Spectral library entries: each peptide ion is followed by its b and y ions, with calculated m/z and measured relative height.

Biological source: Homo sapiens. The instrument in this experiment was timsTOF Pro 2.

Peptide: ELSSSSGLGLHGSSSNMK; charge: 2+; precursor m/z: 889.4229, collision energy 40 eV
479.228 361 y(4)
648.284 347 b(7)
710.314 777 y(7)
847.373 555 y(8)
960.457 305 y(9)
1017.478 444 y(10)
1125.553 999 b(12)
1187.584 153 y(12)

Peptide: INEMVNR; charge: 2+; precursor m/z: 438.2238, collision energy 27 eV
289.162 450 y(2)
388.230 924 y(3)
519.271 986 y(4)
648.313 999 y(5)
762.356 924 y(6)

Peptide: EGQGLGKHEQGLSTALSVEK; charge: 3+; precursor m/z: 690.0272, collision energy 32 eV
276.155 387 y(2)
375.224 999 y(3)
462.256 637 y(4)
468.730 150 b(9)^2
474.274 387 y(9)^2
485.235 599 b(5)
532.760 599 b(10)^2
561.270 387 b(11)^2
566.814 537 y(11)^2
575.340 624 y(5)
617.812 362 b(12)^2
646.377 624 y(6)
670.352 162 b(7)
699.865 624 y(13)^2
747.371 549 b(15)^2
747.425 287 y(7)
792.423 275 y(15)^2
803.913 437 b(16)^2
807.411 575 b(8)
834.457 549 y(8)
877.476 437 y(17)^2
941.505 549 y(18)^2
947.541 312 y(9)
961.484 674 b(19)^2
1004.562 125 y(10)
1064.512 137 b(10)
1132.621 125 y(11)
1234.617 312 b(12)
1398.722 612 y(13)
1693.850 137 b(17)

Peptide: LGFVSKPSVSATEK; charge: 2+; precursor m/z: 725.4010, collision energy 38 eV
276.155 781 y(2)
318.181 944 b(3)
377.203 436 y(3)
417.250 200 b(4)
504.282 581 b(5)
535.272 200 y(5)
632.377 763 b(6)
721.373 182 y(7)
729.429 272 b(7)
818.425 999 y(8)
946.520 672 y(9)
1033.552 254 y(10)

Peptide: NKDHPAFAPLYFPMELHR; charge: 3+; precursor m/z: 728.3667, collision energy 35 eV
312.178 282 y(2)
391.703 265 y(6)^2
425.262 359 y(3)
441.217 94 b(8)^2
465.237 675 y(7)^2
489.743 444 b(9)^2
495.231 427 b(4)
546.285 999 b(10)^2
554.305 384 y(4)
627.817 666 b(11)^2
651.837 230 y(10)^2
663.321 341 b(6)
685.345 393 y(5)
687.355 487 y(11)^2
701.351 521 b(12)^2
782.398 350 y(6)
810.389 333 b(7)
881.426 196 b(8)
913.464 85 y(15)^2
929.466 94 y(7)
1091.563 85 b(10)
1092.530 341 y(8)
1254.627 376 b(11)
1302.666 85 y(10)
1401.695 85 b(12)
1520.772 239 y(12)

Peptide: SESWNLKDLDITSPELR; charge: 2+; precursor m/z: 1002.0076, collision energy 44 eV
288.203 880 y(2)
304.114 197 b(3)
490.193 526 b(4)
514.298 500 y(4)
601.330 579 y(5)
604.236 973 b(5)
702.378 592 y(6)
717.320 434 b(6)
815.462 579 y(7)
930.489 789 y(8)
1043.573 394 y(9)
1158.600 999 y(10)
1188.553 131 b(10)
1286.695 145 y(11)
1399.779 552 y(12)

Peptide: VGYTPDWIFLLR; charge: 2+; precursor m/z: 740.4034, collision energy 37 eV
288.203 270 y(2)
320.160 170 b(3)
401.287 245 y(3)
421.208 145 b(4)
518.261 112 b(5)
548.355 235 y(4)
633.288 69 b(6)
661.440 582 y(5)
847.519 450 y(6)
962.546 190 y(7)
1059.599 999 y(8)
1079.520 63 b(9)
1160.646 170 y(9)
1305.688 20 b(11)
1323.710 78 y(10)
1380.731 182 y(11)

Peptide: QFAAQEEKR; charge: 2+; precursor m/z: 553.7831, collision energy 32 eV
432.257 359 y(3)
546.267 999 b(5)
561.299 410 y(4)
689.358 521 y(5)
760.395 273 y(6)
831.432 282 y(7)

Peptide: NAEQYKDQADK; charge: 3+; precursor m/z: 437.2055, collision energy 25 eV
262.140 329 y(2)
315.130 126 b(3)
333.177 329 y(3)
352.682 519 y(6)^2
434.214 430 y(7)^2
461.235 645 y(4)
489.220 557 b(8)^2
498.243 443 y(8)^2
562.765 898 y(9)^2
576.262 999 y(5)
598.283 721 y(10)^2
704.357 417 y(6)
734.347 405 b(6)
849.374 443 b(7)
867.421 367 y(7)
995.479 164 y(8)

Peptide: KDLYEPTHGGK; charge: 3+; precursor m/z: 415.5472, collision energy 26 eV
204.134 77 y(2)
244.129 223 b(2)
261.156 100 y(3)
357.213 377 b(3)
363.182 254 y(7)^2
398.215 430 y(4)
492.743 330 b(8)^2
499.262 999 y(5)
501.256 238 y(9)^2
520.277 177 b(4)
596.315 799 y(6)
649.319 315 b(5)
725.358 269 y(7)
888.421 169 y(8)

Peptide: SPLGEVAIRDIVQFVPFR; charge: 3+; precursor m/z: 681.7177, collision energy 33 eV
298.176 318 b(3)
419.240 274 y(3)
462.269 758 b(9)^2
484.240 110 b(5)
518.309 110 y(4)
519.783 252 b(10)^2
576.325 604 b(11)^2
583.309 417 b(6)
625.859 176 b(12)^2
665.377 527 y(5)
695.404 582 y(11)^2
730.922 263 y(12)^2
780.456 516 y(13)^2
793.436 779 y(6)
844.978 252 y(14)^2
873.489 450 y(15)^2
892.504 296 y(7)
930.031 999 y(16)^2
1624.906 340 b(15)

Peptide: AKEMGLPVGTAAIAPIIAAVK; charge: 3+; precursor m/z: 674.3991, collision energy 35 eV
364.194 999 b(7)^2
614.424 154 y(6)
630.328 128 b(6)
711.476 640 y(7)
782.513 371 y(8)
895.598 359 y(9)
966.635 320 y(10)
1126.593 397 b(12)
1138.719 500 y(12)